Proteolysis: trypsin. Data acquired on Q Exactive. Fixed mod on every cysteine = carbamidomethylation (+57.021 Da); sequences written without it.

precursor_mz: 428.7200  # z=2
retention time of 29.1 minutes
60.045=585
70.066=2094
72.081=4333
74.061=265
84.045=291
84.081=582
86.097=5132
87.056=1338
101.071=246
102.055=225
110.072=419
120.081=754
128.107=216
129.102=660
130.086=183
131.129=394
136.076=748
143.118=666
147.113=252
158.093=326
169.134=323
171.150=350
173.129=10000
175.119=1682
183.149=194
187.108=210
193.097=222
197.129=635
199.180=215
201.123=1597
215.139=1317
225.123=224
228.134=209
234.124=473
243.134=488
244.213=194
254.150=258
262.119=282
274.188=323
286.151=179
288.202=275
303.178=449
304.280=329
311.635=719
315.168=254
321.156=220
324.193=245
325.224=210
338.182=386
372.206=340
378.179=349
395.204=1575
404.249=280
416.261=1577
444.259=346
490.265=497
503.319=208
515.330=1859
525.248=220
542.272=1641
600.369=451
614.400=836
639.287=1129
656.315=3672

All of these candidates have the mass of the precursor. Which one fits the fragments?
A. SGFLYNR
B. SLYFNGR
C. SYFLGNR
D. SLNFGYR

D: SLNFGYR. Number of matched b and y ions: 1 for A, 3 for B, 1 for C and 7 for D.

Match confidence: very high
Annotation: 60.045 a1 | 86.097 immonium L/I | 87.056 immonium N | 120.081 immonium F | 136.076 immonium Y | 158.093 y1-NH3 | 173.129 a2 | 175.119 y1 | 201.123 b2 | 228.134 LN internal | 234.124 NF-CO internal | 262.119 NF internal | 315.168 b3 | 321.156 y2-NH3 | 338.182 y2 | 378.179 y3-NH3 | 395.204 y3 | 525.248 y4-NH3 | 542.272 y4 | 639.287 y5-NH3 | 656.315 y5